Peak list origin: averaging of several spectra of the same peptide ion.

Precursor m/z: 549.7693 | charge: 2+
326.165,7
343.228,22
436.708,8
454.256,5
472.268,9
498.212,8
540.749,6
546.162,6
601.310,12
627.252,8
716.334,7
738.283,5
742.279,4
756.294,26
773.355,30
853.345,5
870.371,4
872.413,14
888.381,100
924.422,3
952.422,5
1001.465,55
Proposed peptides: {"PLDGDEEPVK": "99%"}
Elemental formula: C47H75N11O19; Backbone bonds with an ion: 8 of 9; Residues whose order the peaks leave open: V9-K10
Peak labels: [(326.165, "b3"), (343.228, "y3"), (454.256, "y4-H2O"), (472.268, "y4"), (498.212, "b5"), (601.310, "y5"), (627.252, "b6"), (716.334, "y6"), (738.283, "b7-H2O"), (756.294, "b7"), (773.355, "y7"), (853.345, "b8"), (870.371, "y8-H2O"), (888.381, "y8"), (1001.465, "y9")]

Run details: Species sampled: Zea mays. Tandem mass spectra were obtained by CID.